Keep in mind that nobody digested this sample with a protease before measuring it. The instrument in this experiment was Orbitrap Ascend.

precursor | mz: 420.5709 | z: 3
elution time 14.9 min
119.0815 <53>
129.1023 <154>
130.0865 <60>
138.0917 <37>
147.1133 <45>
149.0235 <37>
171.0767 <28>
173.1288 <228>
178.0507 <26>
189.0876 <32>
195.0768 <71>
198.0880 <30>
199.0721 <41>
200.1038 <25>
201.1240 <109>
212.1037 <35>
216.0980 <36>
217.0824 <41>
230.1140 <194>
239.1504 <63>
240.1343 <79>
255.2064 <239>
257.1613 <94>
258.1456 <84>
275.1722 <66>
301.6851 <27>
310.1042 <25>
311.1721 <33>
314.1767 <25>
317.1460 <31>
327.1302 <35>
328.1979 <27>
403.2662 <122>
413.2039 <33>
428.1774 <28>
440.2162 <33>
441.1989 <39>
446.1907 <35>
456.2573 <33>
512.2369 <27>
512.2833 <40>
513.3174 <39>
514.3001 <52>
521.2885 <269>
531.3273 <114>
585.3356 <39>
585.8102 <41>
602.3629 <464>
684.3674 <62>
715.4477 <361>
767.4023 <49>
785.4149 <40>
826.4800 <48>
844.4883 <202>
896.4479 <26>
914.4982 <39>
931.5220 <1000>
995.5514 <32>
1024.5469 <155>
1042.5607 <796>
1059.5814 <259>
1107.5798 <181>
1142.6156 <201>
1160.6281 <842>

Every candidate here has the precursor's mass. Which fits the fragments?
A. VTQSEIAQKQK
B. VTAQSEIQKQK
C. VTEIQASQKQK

Choose A, VTQSEIAQKQK.

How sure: high, 99%
Annotation: 129.1023 is y1-H2O, 130.0865 is y1-NH3, 138.0917 is y2^2, 147.1133 is y1, 173.1288 is a2, 189.0876 is internal SE-CO, 198.0880 is internal QS-H2O, 199.0721 is internal SE-H2O, 200.1038 is internal AQ, 201.1240 is b2, 212.1037 is internal TQ-H2O, 216.0980 is internal QS, 217.0824 is internal SE, 230.1140 is internal TQ, 257.1613 is y2-H2O, 258.1456 is y2-NH3, 275.1722 is y2, 301.6851 is y5^2, 311.1721 is b3-H2O, 317.1460 is internal TQS, 328.1979 is internal AQK, 403.2662 is y3, 446.1907 is internal TQSE, 456.2573 is internal AQKQ, 513.3174 is y4-H2O, 514.3001 is y4-NH3, 521.2885 is y9-H2O^2, 531.3273 is y4, 585.3356 is y5-NH3, 602.3629 is y5, 715.4477 is y6, 826.4800 is y7-H2O, 844.4883 is y7, 914.4982 is y8-NH3, 931.5220 is y8, 1042.5607 is y9-NH3, 1059.5814 is y9, 1142.6156 is y10-H2O, 1160.6281 is y10